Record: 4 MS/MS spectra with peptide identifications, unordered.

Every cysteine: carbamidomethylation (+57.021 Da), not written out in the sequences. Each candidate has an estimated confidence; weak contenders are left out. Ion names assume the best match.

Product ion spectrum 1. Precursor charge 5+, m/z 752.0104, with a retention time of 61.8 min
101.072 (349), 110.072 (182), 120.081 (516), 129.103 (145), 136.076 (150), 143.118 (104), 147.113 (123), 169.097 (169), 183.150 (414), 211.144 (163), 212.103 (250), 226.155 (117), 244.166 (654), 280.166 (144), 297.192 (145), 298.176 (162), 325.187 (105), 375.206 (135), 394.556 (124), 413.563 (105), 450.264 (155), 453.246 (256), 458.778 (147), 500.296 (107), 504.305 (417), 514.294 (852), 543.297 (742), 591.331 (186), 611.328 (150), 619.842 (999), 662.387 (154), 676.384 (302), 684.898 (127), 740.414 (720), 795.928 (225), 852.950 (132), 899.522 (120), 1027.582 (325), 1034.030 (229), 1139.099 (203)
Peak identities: immonium Q 101.07 | immonium H 110.07 | immonium F 120.08 | y1-H2O 129.10 | immonium Y 136.08 | y1 147.11 | internal-PA 169.10 | internal-PL-CO 183.15 | internal-PL 211.14 | internal-NP 212.10 | y2-H2O 226.16 | y2 244.17 | internal-PLS-H2O 280.17 | internal-PLS 298.18 | internal-NPI 325.19 | y3 375.21 | b11+++ 394.56 | b12+++ 413.56 | b8++ 450.26 | internal-LNQP 453.25 | b4 504.31 | b9++ 514.29 | y5 543.30 | b11++ 591.33 | b12-NH3++ 611.33 | b12++ 619.84 | b13++ 676.38 | b14++ 740.41 | y14++ 795.93 | y15++ 852.95 | b8 899.52 | b9 1027.58 | y18++ 1034.03 | y20++ 1139.10
Call: RPLHPALNQPGGLQPLSFQNPVYHLNNPIPAMPK (90%)
Mods: none | Mass error: +7.3 ppm | Stretches of unproven order: R1-H4, P5-N8, P10-G11, P15-L16, S17-Q19, P21-I29, P30-A31

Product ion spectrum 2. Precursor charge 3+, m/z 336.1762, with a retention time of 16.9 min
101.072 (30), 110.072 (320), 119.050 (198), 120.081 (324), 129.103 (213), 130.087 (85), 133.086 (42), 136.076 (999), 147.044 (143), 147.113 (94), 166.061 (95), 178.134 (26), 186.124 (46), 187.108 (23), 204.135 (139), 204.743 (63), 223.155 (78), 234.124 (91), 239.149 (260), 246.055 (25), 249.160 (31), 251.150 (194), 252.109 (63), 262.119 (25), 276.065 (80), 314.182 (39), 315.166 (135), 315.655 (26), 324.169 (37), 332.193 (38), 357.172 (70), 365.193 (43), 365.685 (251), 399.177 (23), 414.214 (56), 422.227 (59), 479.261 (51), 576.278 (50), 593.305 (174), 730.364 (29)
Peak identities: immonium Q 101.07 | immonium H 110.07 | immonium F 120.08 | y1-H2O 129.10 | y1-NH3 130.09 | immonium Y 136.08 | y1 147.11 | y2-H2O 186.12 | y2-NH3 187.11 | y2 204.14 | internal-LH-CO 223.16 | internal-NF-CO 234.12 | a2 249.16 | internal-LH 251.15 | internal-HN 252.11 | internal-NF 262.12 | y3-H2O 314.18 | y3-NH3 315.17 | y3 332.19 | y6-NH3++ 357.17 | internal-LHN 365.19 | y6++ 365.69 | internal-HNF 399.18 | b3 414.21 | y7++ 422.23 | y4 479.26 | y5-NH3 576.28 | y5 593.31 | y6 730.36
Call: YLHNFQGK (99%)
Mods: none | Mass error: +3.5 ppm | Stretches of unproven order: none

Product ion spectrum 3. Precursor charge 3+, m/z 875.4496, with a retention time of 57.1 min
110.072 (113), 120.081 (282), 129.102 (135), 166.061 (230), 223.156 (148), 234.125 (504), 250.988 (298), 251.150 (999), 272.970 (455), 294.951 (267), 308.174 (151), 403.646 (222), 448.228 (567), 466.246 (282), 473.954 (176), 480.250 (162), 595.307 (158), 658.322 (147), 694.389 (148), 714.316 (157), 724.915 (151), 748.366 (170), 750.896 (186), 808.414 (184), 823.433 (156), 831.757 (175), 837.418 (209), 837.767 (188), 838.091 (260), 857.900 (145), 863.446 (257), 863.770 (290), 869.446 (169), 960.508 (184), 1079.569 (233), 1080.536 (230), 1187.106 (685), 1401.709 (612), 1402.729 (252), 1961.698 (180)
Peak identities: immonium H 110.07 | immonium F 120.08 | y1-H2O 129.10 | a2 223.16 | b2 251.15 | b3 308.17 | b9++ 448.23 | b5 466.25 | y8++ 480.25 | y5 595.31 | internal-PANFLD 658.32 | y6 694.39 | b8 748.37 | y15++ 750.90 | y16++ 808.41 | parent-NH3+++ 869.45 | y21++ 1079.57 | y24++ 1187.11 | y14 1401.71
Call: LHGGTPANFLDVGGGATVHQVTEAFK as its M+1 isotope (90%)
Mods: none | Stretches of unproven order: L1-H2, G4-T5, P6-N8, G13-V18, H19-Q20, T22-K26

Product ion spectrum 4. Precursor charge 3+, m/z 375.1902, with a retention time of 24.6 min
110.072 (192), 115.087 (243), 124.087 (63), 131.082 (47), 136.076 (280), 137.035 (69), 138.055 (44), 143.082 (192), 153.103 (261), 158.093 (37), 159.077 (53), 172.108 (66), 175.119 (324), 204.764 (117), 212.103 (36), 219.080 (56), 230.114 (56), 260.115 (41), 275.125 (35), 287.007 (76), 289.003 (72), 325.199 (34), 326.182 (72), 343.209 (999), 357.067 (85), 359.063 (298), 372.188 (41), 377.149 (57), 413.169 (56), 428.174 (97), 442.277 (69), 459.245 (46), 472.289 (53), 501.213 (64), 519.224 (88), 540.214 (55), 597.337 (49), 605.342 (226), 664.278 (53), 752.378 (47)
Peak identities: a2 115.09 | internal-AS-CO 131.08 | immonium Y 136.08 | b2 143.08 | y1-NH3 158.09 | internal-AS 159.08 | y3++ 172.11 | y1 175.12 | b3-H2O 212.10 | internal-AM[Oxidation] 219.08 | b3 230.11 | y3-H2O 325.20 | y3-NH3 326.18 | y3 343.21 | b5 372.19 | internal-SAAM[Oxidation] 377.15 | y4 442.28 | b6-H2O 501.21 | b6 519.22 | y5 605.34 | b7-H2O 664.28 | y6 752.38
Call: AASAAM[Oxidation]YVPAR (99%)
Mods: oxidation on M6 | Mass error: -0.4 ppm | Stretches of unproven order: P9-A10

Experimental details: The sample analysed here came from Homo sapiens. The digestion used trypsin. Precursors were fragmented using HCD.